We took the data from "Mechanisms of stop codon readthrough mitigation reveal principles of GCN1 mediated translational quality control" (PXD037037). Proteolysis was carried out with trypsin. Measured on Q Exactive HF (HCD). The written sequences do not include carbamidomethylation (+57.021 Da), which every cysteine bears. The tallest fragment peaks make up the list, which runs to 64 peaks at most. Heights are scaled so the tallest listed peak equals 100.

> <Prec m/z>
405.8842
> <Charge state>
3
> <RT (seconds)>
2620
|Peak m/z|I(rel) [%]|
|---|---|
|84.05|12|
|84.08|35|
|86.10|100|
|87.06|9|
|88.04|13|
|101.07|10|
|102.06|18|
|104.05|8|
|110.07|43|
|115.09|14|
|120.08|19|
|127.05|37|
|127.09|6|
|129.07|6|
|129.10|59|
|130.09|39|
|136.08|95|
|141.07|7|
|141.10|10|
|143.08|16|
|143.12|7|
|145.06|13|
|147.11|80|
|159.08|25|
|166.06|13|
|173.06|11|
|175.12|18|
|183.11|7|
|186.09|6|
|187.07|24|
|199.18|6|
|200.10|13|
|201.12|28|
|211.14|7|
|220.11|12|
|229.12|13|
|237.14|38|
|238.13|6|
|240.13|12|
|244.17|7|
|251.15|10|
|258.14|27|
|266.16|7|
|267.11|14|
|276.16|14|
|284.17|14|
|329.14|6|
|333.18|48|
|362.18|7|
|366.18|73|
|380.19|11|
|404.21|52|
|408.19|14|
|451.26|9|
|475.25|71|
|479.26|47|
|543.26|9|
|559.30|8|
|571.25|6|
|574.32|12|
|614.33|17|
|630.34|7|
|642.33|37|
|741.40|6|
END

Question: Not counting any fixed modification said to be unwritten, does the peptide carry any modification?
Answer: No modifications to list.

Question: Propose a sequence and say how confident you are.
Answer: VHELYVAAGEK
Confidence: 0.99

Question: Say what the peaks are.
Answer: imm. E-H2O = 84.05, imm. K-NH3 = 84.08, imm. L/I = 86.10, int(AG-CO) = 101.07, imm. E = 102.06, imm. H = 110.07, int(AA-CO) = 115.09, int(AG) = 129.07, y(1)-H2O = 129.10, y(1)-NH3 = 130.09, imm. Y = 136.08, int(AA) = 143.08, y(1) = 147.11, int(GE-CO) = 159.08, int(GE) = 187.07, int(AAG) = 200.10, b(2) = 237.14, b(4)^2 = 240.13, y(2)-H2O = 258.14, int(HE) = 267.11, y(2) = 276.16, int(AAGE) = 329.14, y(3) = 333.18, int(HEL-H2O) = 362.18, b(3) = 366.18, int(HEL) = 380.19, y(4) = 404.21, a(4) = 451.26, y(5) = 475.25, b(4) = 479.26, int(HELY) = 543.26, y(6) = 574.32, a(5) = 614.33, b(5) = 642.33, b(6) = 741.40

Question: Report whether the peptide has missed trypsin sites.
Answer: No missed cleavages.